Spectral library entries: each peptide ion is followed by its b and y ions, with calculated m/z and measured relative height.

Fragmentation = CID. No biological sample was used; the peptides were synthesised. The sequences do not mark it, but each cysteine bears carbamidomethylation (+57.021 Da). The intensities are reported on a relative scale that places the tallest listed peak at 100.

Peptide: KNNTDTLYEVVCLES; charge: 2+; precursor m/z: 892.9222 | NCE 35
348.177;4 y3+ / 357.188;1 b3+ / 394.201;1 b7++ / 458.236;1 b4+
508.207;36 y4+ / 540.254;1 b9++ / 573.263;12 b5+ / 607.276;22 y5+
639.322;3 b11++ / 674.310;12 b6+ / 706.344;15 y6+ / 719.338;12 b12++
775.880;33 b13++ / 787.394;38 b7+ / 835.387;24 y7+ / 840.401;72 b14++
950.458;42 b8+ / 998.450;26 y8+ / 1079.500;41 b9+ / 1111.534;5 y9+
1178.569;67 b10+ / 1212.582;3 y10+ / 1277.637;100 b11+ / 1327.609;1 y11+
1428.656;1 y12+ / 1437.668;16 b12+ / 1542.699;1 y13+ / 1550.752;10 b13+
1656.742;1 y14+

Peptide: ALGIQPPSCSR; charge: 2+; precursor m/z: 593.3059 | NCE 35
175.119;1 y1+ / 185.128;2 b2+ / 242.150;7 b3+ / 262.151;7 y2+
303.637;2 y5++ / 352.163;2 y6++ / 355.234;17 b4+ / 416.193;3 y7++
422.182;1 y3+ / 472.735;3 y8++ / 483.293;36 b5+ / 501.245;4 y9++
509.214;1 y4+ / 557.787;1 y10++ / 580.345;3 b6+ / 606.266;3 y5+
677.398;1 b7+ / 703.319;100 y6+ / 764.430;1 b8+ / 831.378;36 y7+
924.461;4 b9+ / 944.462;1 y8+ / 1001.483;3 y9+ / 1011.493;1 b10+

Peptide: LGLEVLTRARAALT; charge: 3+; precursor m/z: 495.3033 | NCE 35
171.113;6 b2+ / 233.150;2 y2+ / 266.166;1 y5++ / 284.197;4 b3+
304.187;1 y3+ / 375.224;2 y4+ / 413.239;3 b4+ / 430.259;6 y8++
441.774;7 b8++ / 477.293;23 b9++ / 486.801;30 y9++ / 512.308;2 b5+
531.325;2 y5+ / 536.335;38 y10++ / 555.343;3 b10++ / 590.862;2 b11++
600.857;91 y11++ / 602.362;6 y6+ / 625.392;2 b6+ / 626.380;26 b12++
657.399;74 y12++ / 682.922;50 b13++ / 685.909;100 y13++ / 726.440;1 b7+
758.463;1 y7+ / 859.511;1 y8+ / 882.541;1 b8+ / 1071.663;1 y10+
1251.753;1 b12+

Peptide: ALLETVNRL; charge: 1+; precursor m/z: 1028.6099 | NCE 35
288.203;1 y2+ / 298.213;1 b3+ / 402.246;3 y3+ / 427.255;4 b4+
501.314;6 y4+ / 528.303;5 b5+ / 602.362;100 y5+ / 627.371;6 b6+
731.405;7 y6+ / 741.414;2 b7+ / 844.489;7 y7+ / 897.515;65 b8+
957.573;2 y8+